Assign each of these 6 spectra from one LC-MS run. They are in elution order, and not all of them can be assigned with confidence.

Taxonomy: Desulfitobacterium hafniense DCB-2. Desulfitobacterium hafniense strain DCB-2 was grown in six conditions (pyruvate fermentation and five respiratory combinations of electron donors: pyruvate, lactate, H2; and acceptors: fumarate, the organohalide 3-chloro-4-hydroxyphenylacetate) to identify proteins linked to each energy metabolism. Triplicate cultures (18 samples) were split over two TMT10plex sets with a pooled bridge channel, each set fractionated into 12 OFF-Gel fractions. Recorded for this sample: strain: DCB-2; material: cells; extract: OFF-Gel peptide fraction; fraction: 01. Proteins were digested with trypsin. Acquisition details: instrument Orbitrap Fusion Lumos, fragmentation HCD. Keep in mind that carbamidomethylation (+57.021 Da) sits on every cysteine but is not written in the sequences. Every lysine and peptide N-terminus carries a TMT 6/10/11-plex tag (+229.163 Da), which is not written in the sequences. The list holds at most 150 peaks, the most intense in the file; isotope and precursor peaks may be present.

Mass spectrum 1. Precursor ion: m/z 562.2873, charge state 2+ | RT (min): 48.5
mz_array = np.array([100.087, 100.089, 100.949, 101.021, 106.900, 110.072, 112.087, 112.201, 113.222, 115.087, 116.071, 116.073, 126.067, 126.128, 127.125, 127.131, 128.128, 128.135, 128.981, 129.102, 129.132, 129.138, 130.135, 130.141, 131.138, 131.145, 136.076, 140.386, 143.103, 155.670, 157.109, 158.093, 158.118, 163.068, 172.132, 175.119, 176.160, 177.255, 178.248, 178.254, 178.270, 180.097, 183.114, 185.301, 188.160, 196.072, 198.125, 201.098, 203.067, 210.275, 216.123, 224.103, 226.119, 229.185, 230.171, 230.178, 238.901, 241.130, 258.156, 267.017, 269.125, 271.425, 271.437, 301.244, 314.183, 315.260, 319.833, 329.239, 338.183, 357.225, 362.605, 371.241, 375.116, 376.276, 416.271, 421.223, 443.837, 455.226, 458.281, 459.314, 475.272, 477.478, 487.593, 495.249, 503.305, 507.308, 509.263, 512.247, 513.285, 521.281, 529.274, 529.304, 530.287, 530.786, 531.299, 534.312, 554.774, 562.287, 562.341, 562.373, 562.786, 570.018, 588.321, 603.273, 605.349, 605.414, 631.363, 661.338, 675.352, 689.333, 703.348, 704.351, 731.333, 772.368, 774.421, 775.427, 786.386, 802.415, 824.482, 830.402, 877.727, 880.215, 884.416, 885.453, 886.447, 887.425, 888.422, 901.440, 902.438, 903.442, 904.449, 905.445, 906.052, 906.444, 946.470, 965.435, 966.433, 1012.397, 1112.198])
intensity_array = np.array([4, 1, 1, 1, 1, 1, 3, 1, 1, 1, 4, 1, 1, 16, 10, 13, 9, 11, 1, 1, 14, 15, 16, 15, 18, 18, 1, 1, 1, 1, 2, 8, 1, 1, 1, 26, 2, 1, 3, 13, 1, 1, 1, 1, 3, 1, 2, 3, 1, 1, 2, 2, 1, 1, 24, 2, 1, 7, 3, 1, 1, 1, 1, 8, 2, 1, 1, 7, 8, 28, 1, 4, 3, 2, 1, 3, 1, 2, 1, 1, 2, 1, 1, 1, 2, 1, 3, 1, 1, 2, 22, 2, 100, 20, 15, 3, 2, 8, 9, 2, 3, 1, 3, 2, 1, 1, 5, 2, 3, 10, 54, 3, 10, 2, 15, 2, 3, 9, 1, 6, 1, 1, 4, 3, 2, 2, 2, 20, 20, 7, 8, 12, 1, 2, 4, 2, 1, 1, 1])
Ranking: {"VSDGDVM[+15.9949]R": "firm, 99%"}
Protein's organism: Desulfitobacterium hafniense | Precursor neutral mass: 1122.560 Da | Specificity: one end was not made by the enzyme | Stretches of unproven order: none
Fragment matches:
m/z 175.119: y1
m/z 421.223: y3
m/z 329.239: b1
m/z 416.271: b2
m/z 531.299: b3
m/z 588.321: b4
m/z 703.348: b5
m/z 802.415: b6
m/z 157.109: y1-H2O
m/z 158.093: y1-NH3
m/z 258.156: y2-CH4SO
m/z 357.225: y3-CH4SO
m/z 529.274: y5-CH4SO
m/z 731.333: y7-CH4SO
m/z 513.285: b3-H2O
m/z 885.453: b7-CH4SO
m/z 301.244: a1
m/z 503.305: a3
m/z 675.352: a5
m/z 774.421: a6
m/z 530.287: parent-CH4SO(2+)
m/z 562.287: parent(2+)
m/z 375.116: int SDGD
m/z 112.087: immonium R-NH3
m/z 230.171: tag ion
m/z 126.128: reporter
m/z 127.125: reporter
m/z 127.131: reporter
m/z 128.128: reporter
m/z 128.135: reporter
m/z 129.132: reporter
m/z 129.138: reporter
m/z 130.135: reporter
m/z 130.141: reporter
m/z 131.138: reporter
m/z 131.145: reporter
m/z 530.786: parent-CH4SO(2+)+i
m/z 562.786: parent(2+)+i
m/z 704.351: b5+i
m/z 775.427: a6+i

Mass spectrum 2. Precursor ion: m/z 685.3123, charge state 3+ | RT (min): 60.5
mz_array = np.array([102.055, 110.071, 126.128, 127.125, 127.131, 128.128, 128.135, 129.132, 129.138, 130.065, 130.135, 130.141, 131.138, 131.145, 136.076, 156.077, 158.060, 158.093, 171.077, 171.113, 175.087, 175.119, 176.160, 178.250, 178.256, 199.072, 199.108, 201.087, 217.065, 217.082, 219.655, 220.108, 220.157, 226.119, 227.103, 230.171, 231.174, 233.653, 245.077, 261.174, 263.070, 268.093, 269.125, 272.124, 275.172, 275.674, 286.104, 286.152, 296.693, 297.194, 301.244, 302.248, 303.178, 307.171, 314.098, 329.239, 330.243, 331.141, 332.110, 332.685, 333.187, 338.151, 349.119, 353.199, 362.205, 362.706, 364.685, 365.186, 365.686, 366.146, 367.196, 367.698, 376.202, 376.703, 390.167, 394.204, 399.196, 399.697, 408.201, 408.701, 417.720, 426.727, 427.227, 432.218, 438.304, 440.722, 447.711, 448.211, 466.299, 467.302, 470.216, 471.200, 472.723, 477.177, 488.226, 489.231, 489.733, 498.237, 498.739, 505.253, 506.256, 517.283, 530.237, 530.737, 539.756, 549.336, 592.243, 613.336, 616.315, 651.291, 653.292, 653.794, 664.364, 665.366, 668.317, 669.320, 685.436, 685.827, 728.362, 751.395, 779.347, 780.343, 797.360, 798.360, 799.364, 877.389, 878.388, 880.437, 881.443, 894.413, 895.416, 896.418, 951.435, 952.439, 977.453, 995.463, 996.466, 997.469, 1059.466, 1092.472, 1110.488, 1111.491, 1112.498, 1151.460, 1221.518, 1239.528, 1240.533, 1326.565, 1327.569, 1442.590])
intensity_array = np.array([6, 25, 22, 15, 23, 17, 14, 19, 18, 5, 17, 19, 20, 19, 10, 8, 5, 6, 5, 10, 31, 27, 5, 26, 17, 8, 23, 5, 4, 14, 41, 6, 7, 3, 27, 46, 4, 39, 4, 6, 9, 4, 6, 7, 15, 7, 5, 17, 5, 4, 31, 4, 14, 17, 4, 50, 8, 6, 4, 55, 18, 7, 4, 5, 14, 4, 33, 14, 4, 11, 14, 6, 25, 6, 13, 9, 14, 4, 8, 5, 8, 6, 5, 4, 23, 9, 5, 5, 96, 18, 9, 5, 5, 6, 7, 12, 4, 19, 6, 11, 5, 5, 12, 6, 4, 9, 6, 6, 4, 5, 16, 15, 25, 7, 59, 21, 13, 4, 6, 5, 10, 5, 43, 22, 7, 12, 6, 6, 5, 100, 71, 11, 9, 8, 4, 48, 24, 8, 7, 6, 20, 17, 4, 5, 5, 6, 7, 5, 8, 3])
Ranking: {"VHM[+15.9949]DSEDTPEYW[+15.9949]QR": "good, 90%"}
Protein's organism: Desulfitobacterium hafniense | Precursor neutral mass: 2052.915 Da | Stretches of unproven order: none
Fragment matches:
m/z 175.119: y1
m/z 303.178: y2
m/z 505.253: y3
m/z 668.317: y4
m/z 797.360: y5
m/z 894.413: y6
m/z 447.711: y6(2+)
m/z 995.463: y7
m/z 498.237: y7(2+)
m/z 1110.488: y8
m/z 1239.528: y9
m/z 1326.565: y10
m/z 329.239: b1
m/z 466.299: b2
m/z 233.653: b2(2+)
m/z 613.336: b3
m/z 307.171: b3(2+)
m/z 728.362: b4
m/z 364.685: b4(2+)
m/z 408.201: b5(2+)
m/z 472.723: b6(2+)
m/z 1059.466: b7
m/z 530.237: b7(2+)
m/z 158.093: y1-NH3
m/z 286.152: y2-NH3
m/z 488.226: y3-NH3
m/z 651.291: y4-NH3
m/z 779.347: y5-H2O
m/z 877.389: y6-NH3
m/z 977.453: y7-H2O
m/z 489.231: y7-H2O(2+)
m/z 1092.472: y8-H2O
m/z 1221.518: y9-H2O
m/z 549.336: b3-CH4SO
m/z 664.364: b4-CH4SO
m/z 751.395: b5-CH4SO
m/z 399.196: b5-H2O(2+)
m/z 880.437: b6-CH4SO
m/z 301.244: a1
m/z 438.304: a2
m/z 171.113: int TP-CO
m/z 199.072: int SE-H2O
m/z 199.108: int TP
m/z 217.082: int SE
m/z 227.103: int PE
m/z 245.077: int ED
m/z 263.070: int M[+15.9949]D
m/z 314.098: int DSE-H2O
m/z 331.141: int W[+15.9949]Q
m/z 332.110: int DSE
m/z 338.151: int YW[+15.9949]-CO
m/z 366.146: int YW[+15.9949]
m/z 390.167: int PEY
m/z 592.243: int PEYW[+15.9949]
m/z 102.055: immonium E
m/z 110.071: immonium H
m/z 136.076: immonium Y
m/z 230.171: tag ion
m/z 126.128: reporter
m/z 127.125: reporter
m/z 127.131: reporter
m/z 128.128: reporter
m/z 128.135: reporter
m/z 129.132: reporter
m/z 129.138: reporter
m/z 130.135: reporter
m/z 130.141: reporter
m/z 131.138: reporter
m/z 131.145: reporter
m/z 231.174: tag ion+i
m/z 302.248: a1+i
m/z 330.243: b1+i
m/z 365.186: b4(2+)+i
m/z 365.686: b4(2+)+2i
m/z 399.697: b5-H2O(2+)+i
m/z 408.701: b5(2+)+i
m/z 448.211: y6(2+)+i
m/z 467.302: b2+i
m/z 489.733: y7-H2O(2+)+i
m/z 498.739: y7(2+)+i
m/z 506.256: y3+i
m/z 530.737: b7(2+)+i
m/z 665.366: b4-CH4SO+i
m/z 669.320: y4+i
m/z 798.360: y5+i
m/z 799.364: y5+2i
m/z 878.388: y6-NH3+i
m/z 881.443: b6-CH4SO+i
m/z 895.416: y6+i
m/z 896.418: y6+2i
m/z 996.466: y7+i
m/z 997.469: y7+2i
m/z 1111.491: y8+i
m/z 1112.498: y8+2i
m/z 1240.533: y9+i

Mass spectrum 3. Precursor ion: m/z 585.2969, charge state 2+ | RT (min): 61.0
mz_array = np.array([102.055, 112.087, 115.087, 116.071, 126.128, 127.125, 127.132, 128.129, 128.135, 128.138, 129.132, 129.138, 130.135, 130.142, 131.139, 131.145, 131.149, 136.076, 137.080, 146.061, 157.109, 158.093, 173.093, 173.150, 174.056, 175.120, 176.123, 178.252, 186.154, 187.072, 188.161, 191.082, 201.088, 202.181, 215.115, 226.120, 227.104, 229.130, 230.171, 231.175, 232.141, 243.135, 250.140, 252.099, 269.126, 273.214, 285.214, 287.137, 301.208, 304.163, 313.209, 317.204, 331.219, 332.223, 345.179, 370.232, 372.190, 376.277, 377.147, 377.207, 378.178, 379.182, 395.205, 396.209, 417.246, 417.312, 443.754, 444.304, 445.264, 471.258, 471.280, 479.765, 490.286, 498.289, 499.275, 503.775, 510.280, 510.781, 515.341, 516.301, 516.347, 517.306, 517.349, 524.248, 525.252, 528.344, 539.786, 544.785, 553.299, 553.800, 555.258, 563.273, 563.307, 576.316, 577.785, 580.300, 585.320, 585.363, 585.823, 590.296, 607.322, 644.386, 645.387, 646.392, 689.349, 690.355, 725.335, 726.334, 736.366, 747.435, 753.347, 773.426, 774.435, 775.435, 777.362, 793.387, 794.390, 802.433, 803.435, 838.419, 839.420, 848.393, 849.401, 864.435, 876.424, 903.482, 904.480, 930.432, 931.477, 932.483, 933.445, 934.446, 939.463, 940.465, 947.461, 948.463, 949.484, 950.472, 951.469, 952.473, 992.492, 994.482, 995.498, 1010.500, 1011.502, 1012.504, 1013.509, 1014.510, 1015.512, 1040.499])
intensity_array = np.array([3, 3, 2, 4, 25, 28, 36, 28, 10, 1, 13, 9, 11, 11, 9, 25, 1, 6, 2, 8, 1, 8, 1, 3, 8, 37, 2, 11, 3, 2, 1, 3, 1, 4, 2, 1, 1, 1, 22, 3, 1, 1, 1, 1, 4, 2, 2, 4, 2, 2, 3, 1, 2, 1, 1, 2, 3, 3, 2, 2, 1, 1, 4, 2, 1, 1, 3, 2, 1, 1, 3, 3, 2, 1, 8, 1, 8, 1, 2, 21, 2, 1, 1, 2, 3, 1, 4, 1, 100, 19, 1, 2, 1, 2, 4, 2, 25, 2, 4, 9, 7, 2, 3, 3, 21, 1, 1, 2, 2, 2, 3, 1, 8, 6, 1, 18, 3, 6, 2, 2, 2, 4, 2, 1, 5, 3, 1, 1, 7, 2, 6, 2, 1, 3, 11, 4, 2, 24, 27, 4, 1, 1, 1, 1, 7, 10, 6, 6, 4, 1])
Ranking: {"M[+15.9949]GEW[+3.9949]IER": "good, 90%"}
Protein's organism: Desulfitobacterium hafniense | Precursor neutral mass: 1168.579 Da | Stretches of unproven order: none
Fragment matches:
m/z 175.120: y1
m/z 304.163: y2
m/z 417.246: y3
m/z 607.322: y4
m/z 736.366: y5
m/z 793.387: y6
m/z 377.207: b1
m/z 563.273: b3
m/z 753.347: b4
m/z 157.109: y1-H2O
m/z 158.093: y1-NH3
m/z 287.137: y2-NH3
m/z 590.296: y4-NH3
m/z 370.232: b2-CH4SO
m/z 499.275: b3-CH4SO
m/z 689.349: b4-CH4SO
m/z 802.433: b5-CH4SO
m/z 931.477: b6-CH4SO
m/z 553.299: parent-CH4SO(2+)
m/z 102.055: immonium E
m/z 112.087: immonium R-NH3
m/z 230.171: tag ion
m/z 126.128: reporter
m/z 127.125: reporter
m/z 127.132: reporter
m/z 128.129: reporter
m/z 128.135: reporter
m/z 128.138: reporter
m/z 129.132: reporter
m/z 129.138: reporter
m/z 130.135: reporter
m/z 130.142: reporter
m/z 131.139: reporter
m/z 131.145: reporter
m/z 131.149: reporter
m/z 176.123: y1+i
m/z 231.175: tag ion+i
m/z 553.800: parent-CH4SO(2+)+i
m/z 690.355: b4-CH4SO+i
m/z 794.390: y6+i
m/z 803.435: b5-CH4SO+i
m/z 932.483: b6-CH4SO+i

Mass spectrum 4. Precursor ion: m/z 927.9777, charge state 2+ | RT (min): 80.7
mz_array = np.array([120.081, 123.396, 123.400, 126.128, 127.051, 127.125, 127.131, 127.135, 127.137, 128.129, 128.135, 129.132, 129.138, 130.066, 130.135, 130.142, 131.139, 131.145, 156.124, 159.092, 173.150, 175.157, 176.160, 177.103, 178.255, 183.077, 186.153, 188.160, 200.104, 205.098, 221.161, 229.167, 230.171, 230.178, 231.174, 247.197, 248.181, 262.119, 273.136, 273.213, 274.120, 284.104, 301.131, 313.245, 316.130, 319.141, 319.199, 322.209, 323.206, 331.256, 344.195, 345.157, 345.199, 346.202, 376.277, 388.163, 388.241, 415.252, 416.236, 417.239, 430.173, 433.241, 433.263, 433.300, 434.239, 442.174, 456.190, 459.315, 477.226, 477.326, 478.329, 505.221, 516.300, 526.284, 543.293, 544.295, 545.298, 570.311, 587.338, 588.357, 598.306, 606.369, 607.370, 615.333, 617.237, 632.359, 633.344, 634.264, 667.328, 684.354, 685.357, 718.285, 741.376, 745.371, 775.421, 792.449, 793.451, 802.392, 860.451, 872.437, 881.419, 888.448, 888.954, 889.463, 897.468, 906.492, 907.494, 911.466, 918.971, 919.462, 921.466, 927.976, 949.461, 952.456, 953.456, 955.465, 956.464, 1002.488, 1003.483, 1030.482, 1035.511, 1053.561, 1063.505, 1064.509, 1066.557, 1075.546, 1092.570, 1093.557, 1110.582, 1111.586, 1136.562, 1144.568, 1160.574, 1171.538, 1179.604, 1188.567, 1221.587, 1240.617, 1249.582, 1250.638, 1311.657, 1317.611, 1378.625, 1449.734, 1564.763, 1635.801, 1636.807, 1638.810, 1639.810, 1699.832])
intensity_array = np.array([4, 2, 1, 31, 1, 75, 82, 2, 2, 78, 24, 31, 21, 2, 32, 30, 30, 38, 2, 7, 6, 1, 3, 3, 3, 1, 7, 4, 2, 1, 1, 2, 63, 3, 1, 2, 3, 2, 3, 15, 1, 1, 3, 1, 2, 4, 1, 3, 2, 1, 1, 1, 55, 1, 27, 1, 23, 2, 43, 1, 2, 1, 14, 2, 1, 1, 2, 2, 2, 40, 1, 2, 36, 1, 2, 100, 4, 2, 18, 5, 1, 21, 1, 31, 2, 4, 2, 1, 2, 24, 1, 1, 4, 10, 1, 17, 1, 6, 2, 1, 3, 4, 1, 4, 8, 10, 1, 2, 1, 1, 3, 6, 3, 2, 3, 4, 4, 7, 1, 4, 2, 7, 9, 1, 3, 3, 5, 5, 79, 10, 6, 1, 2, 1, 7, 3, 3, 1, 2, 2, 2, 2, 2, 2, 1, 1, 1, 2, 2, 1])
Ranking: no confident match
Precursor neutral mass: 1853.941 Da

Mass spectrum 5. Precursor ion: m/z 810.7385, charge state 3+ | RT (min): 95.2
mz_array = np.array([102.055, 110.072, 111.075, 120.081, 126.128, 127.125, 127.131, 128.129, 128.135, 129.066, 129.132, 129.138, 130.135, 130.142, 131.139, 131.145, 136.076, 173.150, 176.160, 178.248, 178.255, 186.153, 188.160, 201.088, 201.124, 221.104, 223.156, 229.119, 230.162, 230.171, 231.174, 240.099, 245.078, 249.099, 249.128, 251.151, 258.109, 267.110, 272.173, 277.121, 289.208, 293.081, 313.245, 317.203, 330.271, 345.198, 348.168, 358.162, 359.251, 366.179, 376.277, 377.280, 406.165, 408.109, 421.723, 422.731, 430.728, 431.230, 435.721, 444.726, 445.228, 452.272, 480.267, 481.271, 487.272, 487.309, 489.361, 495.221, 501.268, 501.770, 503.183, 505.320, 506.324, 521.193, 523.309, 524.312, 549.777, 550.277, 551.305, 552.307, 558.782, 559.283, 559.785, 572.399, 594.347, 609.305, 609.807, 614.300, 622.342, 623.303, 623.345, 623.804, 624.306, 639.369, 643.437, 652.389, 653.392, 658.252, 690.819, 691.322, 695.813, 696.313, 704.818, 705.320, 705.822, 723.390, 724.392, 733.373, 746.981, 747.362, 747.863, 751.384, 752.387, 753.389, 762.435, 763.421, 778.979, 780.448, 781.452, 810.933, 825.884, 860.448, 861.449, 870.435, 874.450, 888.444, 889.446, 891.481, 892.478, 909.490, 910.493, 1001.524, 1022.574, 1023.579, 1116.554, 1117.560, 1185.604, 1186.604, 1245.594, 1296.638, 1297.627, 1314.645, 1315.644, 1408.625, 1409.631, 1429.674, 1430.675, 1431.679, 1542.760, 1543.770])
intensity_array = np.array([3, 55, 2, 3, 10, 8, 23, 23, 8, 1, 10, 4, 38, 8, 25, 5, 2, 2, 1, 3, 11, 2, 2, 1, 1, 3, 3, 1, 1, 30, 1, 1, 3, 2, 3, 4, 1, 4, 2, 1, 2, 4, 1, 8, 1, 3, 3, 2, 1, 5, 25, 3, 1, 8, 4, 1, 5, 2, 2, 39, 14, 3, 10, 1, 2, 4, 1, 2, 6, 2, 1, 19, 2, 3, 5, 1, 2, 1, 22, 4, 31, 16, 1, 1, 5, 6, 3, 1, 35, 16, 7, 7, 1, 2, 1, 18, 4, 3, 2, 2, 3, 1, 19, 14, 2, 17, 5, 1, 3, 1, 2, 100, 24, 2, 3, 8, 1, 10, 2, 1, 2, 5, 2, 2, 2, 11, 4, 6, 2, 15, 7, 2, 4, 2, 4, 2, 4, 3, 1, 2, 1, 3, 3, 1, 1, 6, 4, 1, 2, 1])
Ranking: {"SYAAEHLDEM[+31.9898]IEQFEK": "good, 90%"}
Protein's organism: Desulfitobacterium hafniense | Precursor neutral mass: 2429.194 Da | Stretches of unproven order: none
Fragment matches:
m/z 376.277: y1
m/z 505.320: y2
m/z 652.389: y3
m/z 780.448: y4
m/z 909.490: y5
m/z 1022.574: y6
m/z 1185.604: y7
m/z 1314.645: y8
m/z 1429.674: y9
m/z 1542.760: y10
m/z 317.203: b1
m/z 480.267: b2
m/z 551.305: b3
m/z 622.342: b4
m/z 751.384: b5
m/z 888.444: b6
m/z 444.726: b6(2+)
m/z 1001.524: b7
m/z 501.268: b7(2+)
m/z 1116.554: b8
m/z 558.782: b8(2+)
m/z 1245.594: b9
m/z 623.303: b9(2+)
m/z 1408.625: b10
m/z 704.818: b10(2+)
m/z 825.884: b12(2+)
m/z 359.251: y1-NH3
m/z 487.309: y2-H2O
m/z 762.435: y4-H2O
m/z 763.421: y4-NH3
m/z 891.481: y5-H2O
m/z 1296.638: y8-H2O
m/z 733.373: b5-H2O
m/z 870.435: b6-H2O
m/z 435.721: b6-H2O(2+)
m/z 549.777: b8-H2O(2+)
m/z 614.300: b9-H2O(2+)
m/z 695.813: b10-H2O(2+)
m/z 289.208: a1
m/z 452.272: a2
m/z 523.309: a3
m/z 594.347: a4
m/z 723.390: a5
m/z 860.448: a6
m/z 201.088: int AE
m/z 201.124: int LD-CO
m/z 223.156: int HL-CO
m/z 229.119: int LD
m/z 240.099: int EQ-H2O
m/z 245.078: int DE
m/z 249.099: int EH-H2O
m/z 249.128: int M[+31.9898]I-CO
m/z 251.151: int HL
m/z 258.109: int EQ
m/z 267.110: int EH
m/z 277.121: int M[+31.9898]I
m/z 293.081: int EM[+31.9898]
m/z 358.162: int LDE
m/z 366.179: int HLD
m/z 406.165: int EM[+31.9898]I
m/z 408.109: int DEM[+31.9898]
m/z 495.221: int EHLD
m/z 521.193: int LDEM[+31.9898]
m/z 102.055: immonium E
m/z 110.072: immonium H
m/z 120.081: immonium F
m/z 136.076: immonium Y
m/z 230.171: tag ion
m/z 126.128: reporter
m/z 127.125: reporter
m/z 127.131: reporter
m/z 128.129: reporter
m/z 128.135: reporter
m/z 129.132: reporter
m/z 129.138: reporter
m/z 130.135: reporter
m/z 130.142: reporter
m/z 131.139: reporter
m/z 131.145: reporter
m/z 111.075: immonium H+i
m/z 231.174: tag ion+i
m/z 377.280: y1+i
m/z 445.228: b6(2+)+i
m/z 481.271: b2+i
m/z 501.770: b7(2+)+i
m/z 506.324: y2+i
m/z 524.312: a3+i
m/z 550.277: b8-H2O(2+)+i
m/z 552.307: b3+i
m/z 559.283: b8(2+)+i
m/z 559.785: b8(2+)+2i
m/z 623.345: b4+i
m/z 623.804: b9(2+)+i
m/z 624.306: b9(2+)+2i
m/z 653.392: y3+i
m/z 696.313: b10-H2O(2+)+i
m/z 705.320: b10(2+)+i
m/z 705.822: b10(2+)+2i
m/z 724.392: a5+i
m/z 752.387: b5+i
m/z 753.389: b5+2i
m/z 781.452: y4+i
m/z 861.449: a6+i
m/z 889.446: b6+i
m/z 892.478: y5-H2O+i
m/z 910.493: y5+i
m/z 1023.579: y6+i
m/z 1117.560: b8+i
m/z 1186.604: y7+i
m/z 1315.644: y8+i
m/z 1409.631: b10+i
m/z 1430.675: y9+i
m/z 1431.679: y9+2i
m/z 1543.770: y10+i

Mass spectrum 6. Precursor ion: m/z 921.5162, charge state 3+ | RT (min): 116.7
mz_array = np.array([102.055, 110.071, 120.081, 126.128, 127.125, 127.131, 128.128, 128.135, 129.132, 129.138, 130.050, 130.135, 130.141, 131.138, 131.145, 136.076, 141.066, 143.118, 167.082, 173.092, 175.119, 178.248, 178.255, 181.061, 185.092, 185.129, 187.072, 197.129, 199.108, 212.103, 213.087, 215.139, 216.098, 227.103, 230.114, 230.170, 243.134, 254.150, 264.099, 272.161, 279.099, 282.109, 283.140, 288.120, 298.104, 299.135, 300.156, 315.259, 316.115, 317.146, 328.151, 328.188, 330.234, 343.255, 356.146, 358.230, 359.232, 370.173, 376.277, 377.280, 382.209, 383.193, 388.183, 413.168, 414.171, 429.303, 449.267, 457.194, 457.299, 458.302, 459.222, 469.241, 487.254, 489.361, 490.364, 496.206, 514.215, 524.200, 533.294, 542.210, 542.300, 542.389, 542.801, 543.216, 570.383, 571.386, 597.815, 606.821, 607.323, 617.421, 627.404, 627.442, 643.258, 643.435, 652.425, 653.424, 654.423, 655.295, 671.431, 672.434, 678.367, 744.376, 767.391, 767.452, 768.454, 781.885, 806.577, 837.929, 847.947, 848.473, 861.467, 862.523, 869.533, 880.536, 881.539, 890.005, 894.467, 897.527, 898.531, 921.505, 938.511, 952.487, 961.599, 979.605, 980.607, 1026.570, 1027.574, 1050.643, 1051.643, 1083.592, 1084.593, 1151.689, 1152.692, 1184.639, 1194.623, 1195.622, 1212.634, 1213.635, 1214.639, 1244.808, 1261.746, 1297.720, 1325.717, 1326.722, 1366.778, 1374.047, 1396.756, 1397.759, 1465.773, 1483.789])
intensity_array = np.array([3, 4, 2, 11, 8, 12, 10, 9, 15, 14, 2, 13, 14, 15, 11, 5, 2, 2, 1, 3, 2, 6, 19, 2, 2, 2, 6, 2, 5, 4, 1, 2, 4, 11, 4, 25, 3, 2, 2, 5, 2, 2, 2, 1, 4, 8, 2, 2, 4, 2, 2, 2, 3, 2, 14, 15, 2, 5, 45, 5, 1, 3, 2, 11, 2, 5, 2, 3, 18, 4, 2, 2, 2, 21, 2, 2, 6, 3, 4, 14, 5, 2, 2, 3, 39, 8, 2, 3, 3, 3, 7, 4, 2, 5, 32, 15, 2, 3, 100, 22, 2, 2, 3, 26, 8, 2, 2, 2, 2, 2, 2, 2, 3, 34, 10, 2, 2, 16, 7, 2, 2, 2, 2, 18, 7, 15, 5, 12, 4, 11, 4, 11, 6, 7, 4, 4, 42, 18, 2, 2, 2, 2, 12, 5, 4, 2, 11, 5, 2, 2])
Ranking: {"QVLTPEEGELASQTAVLDYLK": "firm, 99%"}
Protein's organism: Desulfitobacterium hafniense | Precursor neutral mass: 2761.527 Da | Specificity: one end was not made by the enzyme | Stretches of unproven order: P5-E6
Fragment matches:
m/z 376.277: y1
m/z 489.361: y2
m/z 652.425: y3
m/z 767.452: y4
m/z 880.536: y5
m/z 979.605: y6
m/z 1050.643: y7
m/z 1151.689: y8
m/z 1366.778: y10
m/z 358.230: b1
m/z 457.299: b2
m/z 570.383: b3
m/z 671.431: b4
m/z 897.527: b6
m/z 1026.570: b7
m/z 1083.592: b8
m/z 1212.634: b9
m/z 1325.717: b10
m/z 1396.756: b11
m/z 1483.789: b12
m/z 862.523: y5-H2O
m/z 961.599: y6-H2O
m/z 1261.746: y9-H2O
m/z 1194.623: b9-H2O
m/z 1465.773: b12-H2O
m/z 330.234: a1
m/z 429.303: a2
m/z 542.389: a3
m/z 643.435: a4
m/z 869.533: a6
m/z 1184.639: a9
m/z 1297.720: a10
m/z 173.092: int TA
m/z 185.129: int LA
m/z 187.072: int EG
m/z 197.129: int LT-H2O
m/z 199.108: int TP
m/z 212.103: int QT-H2O
m/z 215.139: int LT
m/z 216.098: int SQ
m/z 227.103: int PE
m/z 230.114: int QT
m/z 243.134: int EL
m/z 254.150: int LAS-H2O
m/z 272.161: int LAS
m/z 279.099: int DY
m/z 298.104: int EEG-H2O
m/z 299.135: int SQT-H2O
m/z 300.156: int GEL
m/z 316.115: int EEG
m/z 317.146: int SQT
m/z 328.151: int TPE
m/z 328.188: int VLD
m/z 356.146: int PEE
m/z 388.183: int ASQT
m/z 413.168: int PEEG
m/z 457.194: int TPEE
m/z 542.210: int PEEGE
m/z 655.295: int PEEGEL
m/z 102.055: immonium E
m/z 136.076: immonium Y
m/z 230.170: tag ion
m/z 126.128: reporter
m/z 127.125: reporter
m/z 127.131: reporter
m/z 128.128: reporter
m/z 128.135: reporter
m/z 129.132: reporter
m/z 129.138: reporter
m/z 130.135: reporter
m/z 130.141: reporter
m/z 131.138: reporter
m/z 131.145: reporter
m/z 359.232: b1+i
m/z 377.280: y1+i
m/z 414.171: int PEEG+i
m/z 458.302: b2+i
m/z 490.364: y2+i
m/z 571.386: b3+i
m/z 653.424: y3+i
m/z 654.423: y3+2i
m/z 672.434: b4+i
m/z 768.454: y4+i
m/z 881.539: y5+i
m/z 898.531: b6+i
m/z 980.607: y6+i
m/z 1027.574: b7+i
m/z 1051.643: y7+i
m/z 1084.593: b8+i
m/z 1152.692: y8+i
m/z 1195.622: b9-H2O+i
m/z 1213.635: b9+i
m/z 1214.639: b9+2i
m/z 1326.722: b10+i
m/z 1397.759: b11+i